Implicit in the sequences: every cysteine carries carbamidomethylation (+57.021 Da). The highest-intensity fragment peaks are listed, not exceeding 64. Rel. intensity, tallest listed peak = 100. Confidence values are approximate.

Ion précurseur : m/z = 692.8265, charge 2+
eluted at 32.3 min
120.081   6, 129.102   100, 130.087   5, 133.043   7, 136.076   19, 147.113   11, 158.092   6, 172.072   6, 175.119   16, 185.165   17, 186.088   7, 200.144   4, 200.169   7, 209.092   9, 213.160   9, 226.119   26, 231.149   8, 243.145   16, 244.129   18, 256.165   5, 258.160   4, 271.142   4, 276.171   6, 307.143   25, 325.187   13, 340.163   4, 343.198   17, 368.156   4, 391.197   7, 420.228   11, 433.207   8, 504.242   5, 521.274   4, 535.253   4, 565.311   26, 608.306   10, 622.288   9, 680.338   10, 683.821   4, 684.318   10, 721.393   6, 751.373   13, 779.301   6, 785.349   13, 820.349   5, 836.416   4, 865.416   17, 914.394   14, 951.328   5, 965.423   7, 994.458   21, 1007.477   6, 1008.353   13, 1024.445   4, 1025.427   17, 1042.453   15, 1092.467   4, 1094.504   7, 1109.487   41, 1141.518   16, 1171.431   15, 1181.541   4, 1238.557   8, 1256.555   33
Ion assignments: 175.119 (y1); 565.311 (y4); 680.338 (y5); 751.373 (y6); 865.416 (y7); 994.458 (y8); 1109.487 (y9); 1256.555 (y10); 276.171 (b2); 391.197 (b3); 820.349 (b7); 158.092 (y1-NH3); 1092.467 (y9-NH3); 258.160 (b2-H2O); 683.821 (precursor-H2O^2); 684.318 (precursor-NH3^2); 120.081 (imm. F); 136.076 (imm. Y)
Rank 1: KFDENADYQVR 99%
Theoretical neutral mass: 1383.6419 Da; Error: -2.5 ppm; Intensity explained: 32%; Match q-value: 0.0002; Protein: GH18 domain-containing protein (GEV33_010561, A0A8J6HD61); Location: 263-273; Order not shown by the fragments: Y8-V10

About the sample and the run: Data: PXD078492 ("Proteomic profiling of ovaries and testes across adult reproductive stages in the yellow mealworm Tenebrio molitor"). The biological material was derived from Tenebrio molitor. The sample: material: ovary; time: 1 days post-eclosion. Digestion was done with trypsin. Instrument = Q Exactive HF; fragmentation = HCD.